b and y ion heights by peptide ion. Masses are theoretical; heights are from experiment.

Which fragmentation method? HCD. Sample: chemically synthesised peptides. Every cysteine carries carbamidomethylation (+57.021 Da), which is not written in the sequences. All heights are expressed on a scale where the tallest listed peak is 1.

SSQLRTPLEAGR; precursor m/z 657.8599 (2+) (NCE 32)
1140.601/0.31 <b11>, 1083.579/0.15 <b10>, 1012.542/1.00 <b9>, 883.500/0.36 <b8>, 743.405/0.63 <y7>,
673.363/0.19 <b6>, 642.357/0.91 <y6>, 614.344/0.10 <y11^2+>, 572.315/0.32 <b5>, 570.804/0.09 <b11^2+>,
506.799/0.16 <y9^2+>, 432.220/0.11 <y4>, 416.214/0.08 <b4>, 385.711/0.03 <b7^2+>, 303.178/0.97 <y3>,
303.130/0.25 <b3>, 232.140/0.09 <y2>, 175.119/0.59 <y1>, 175.071/0.11 <b2>

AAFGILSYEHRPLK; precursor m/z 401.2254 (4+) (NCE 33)
1142.632/0.07 <y9>, 1029.548/0.29 <y8>, 942.516/0.18 <y7>, 779.452/0.50 <y6>, 656.872/0.27 <y11^2+>,
650.410/0.72 <y5>, 628.362/0.04 <y10^2+>, 571.819/0.50 <y9^2+>, 515.277/1.00 <y8^2+>, 513.351/0.30 <y4>,
471.761/0.43 <y7^2+>, 460.255/0.06 <b5>, 390.230/0.18 <y6^2+>, 357.250/0.23 <y3>, 347.171/0.38 <b4>,
325.708/0.31 <y5^2+>, 260.197/0.09 <y2>, 147.113/0.39 <y1>, 143.081/0.31 <b2>

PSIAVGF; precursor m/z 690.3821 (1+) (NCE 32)
468.282/0.17 <b5>, 393.213/0.02 <y4>, 369.213/1.00 <b4>, 322.176/0.07 <y3>, 298.176/0.48 <b3>,
223.108/0.08 <y2>, 185.092/0.29 <b2>, 166.086/0.11 <y1>

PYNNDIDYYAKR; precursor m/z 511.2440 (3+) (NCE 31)
1271.601/0.01 <y10>, 1157.559/0.06 <y9>, 1043.516/0.10 <y8>, 995.411/0.03 <b8>, 928.489/0.14 <y7>,
832.347/0.30 <b7>, 815.405/0.85 <y6>, 717.836/0.30 <y11^2+>, 717.320/0.05 <b6>, 700.378/0.58 <y5>,
636.304/0.35 <y10^2+>, 604.236/1.00 <b5>, 579.283/0.15 <y9^2+>, 537.314/0.82 <y4>, 522.261/0.05 <y8^2+>,
489.209/0.21 <b4>, 464.748/0.11 <y7^2+>, 408.206/0.15 <y6^2+>, 375.166/0.15 <b3>, 374.251/0.66 <y3>,
350.692/0.44 <y5^2+>, 303.214/0.12 <y2>, 269.161/0.16 <y4^2+>, 261.123/0.19 <b2>, 187.629/0.01 <y3^2+>,
175.119/0.30 <y1>

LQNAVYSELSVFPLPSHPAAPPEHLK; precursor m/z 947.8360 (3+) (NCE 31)
1823.980/0.04 <y17>, 1736.948/0.03 <y16>, 1637.880/0.19 <y15>, 1490.811/0.54 <y14>, 1393.759/0.05 <y13>,
1300.679/0.02 <y24^2+>, 1280.675/0.43 <y12>, 1208.139/0.04 <y22^2+>, 1183.622/0.05 <y11>, 1158.605/0.13 <y21^2+>,
1105.552/0.02 <b10>, 1096.590/0.06 <y10>, 1077.073/0.09 <y20^2+>, 1033.557/0.05 <y19^2+>, 1018.520/0.04 <b9>,
969.036/0.08 <y18^2+>, 959.531/0.78 <y9>, 912.494/0.13 <y17^2+>, 905.436/0.03 <b8>, 868.978/0.04 <y16^2+>,
862.478/0.05 <y8>, 819.444/0.36 <y15^2+>, 791.441/0.13 <y7>, 776.394/0.02 <b7>, 745.909/0.34 <y14^2+>,
720.404/1.00 <y6>, 697.383/0.05 <y13^2+>, 689.362/0.03 <b6>, 640.841/0.35 <y12^2+>, 623.351/0.09 <y5>,
592.315/0.10 <y11^2+>, 548.799/0.05 <y10^2+>, 526.298/0.17 <y4>, 427.230/0.39 <b4>, 397.256/0.13 <y3>,
356.193/0.39 <b3>, 260.197/0.06 <y2>, 242.150/0.63 <b2>, 147.113/0.03 <y1>

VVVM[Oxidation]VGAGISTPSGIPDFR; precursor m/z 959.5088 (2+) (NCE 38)
1473.770/0.06 <y15>, 1374.701/0.19 <y14>, 1317.680/0.06 <y13>, 1246.643/0.17 <y12>, 1189.621/0.05 <y11>,
1076.537/0.24 <y10>, 989.505/0.06 <y9>, 888.457/0.26 <y8>, 791.405/0.02 <y7>, 729.396/0.02 <b8>,
704.373/0.04 <y6>, 544.316/0.02 <b5>, 534.267/0.24 <y4>, 445.248/0.19 <b4>, 322.187/1.00 <y2>,
298.213/0.22 <b3>, 199.144/0.24 <b2>, 175.119/0.11 <y1>